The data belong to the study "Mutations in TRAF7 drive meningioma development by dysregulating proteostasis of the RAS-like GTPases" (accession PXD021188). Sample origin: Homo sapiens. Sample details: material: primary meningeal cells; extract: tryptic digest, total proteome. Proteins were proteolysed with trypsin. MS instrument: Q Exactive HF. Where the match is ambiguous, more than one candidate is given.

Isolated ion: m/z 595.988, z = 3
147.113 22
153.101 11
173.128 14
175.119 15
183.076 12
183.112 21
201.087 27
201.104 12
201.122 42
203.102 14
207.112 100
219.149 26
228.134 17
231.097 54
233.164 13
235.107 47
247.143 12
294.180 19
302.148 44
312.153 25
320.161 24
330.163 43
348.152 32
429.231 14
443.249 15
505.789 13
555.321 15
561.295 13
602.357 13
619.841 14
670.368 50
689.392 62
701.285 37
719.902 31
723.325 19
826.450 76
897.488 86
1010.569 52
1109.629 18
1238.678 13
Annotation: 207.112 internal SF-CO, 897.488 y(8), 826.450 y(7), 689.392 y(6), 231.097 internal TE, 1010.569 y(9), 670.368 y(12)++, 235.107 internal SF, 330.163 internal VTE, 201.122 internal VT, 348.152 b(3), 719.902 y(13)++, 201.087 b(2), 219.149 internal FV-CO, 312.153 internal VTE-H2O, 320.161 a(3), 147.113 y(1), 183.112 internal VT-H2O, 1109.629 y(10), 443.249 internal TEVL, 555.321 y(10)++, 619.841 y(11)++, 173.128 internal VT-CO, 203.102 internal TE-CO, 429.231 internal VTEV, 602.357 y(5), 1238.678 y(11), 505.789 y(9)++, 247.143 internal FV, 183.076 b(2)-H2O
Sequences that fit: {"[+42.0106]-ASFVTEVLAHSGRLEK": 0.99}
PTMs: acetylation on the N-terminus | Explained intensity: 83% | Cleavages seen: 11 of 15 | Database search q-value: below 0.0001 | Protein match: Centromere/kinetochore protein zw10 homolog (ZW10, O43264) | Protein's organism: Homo sapiens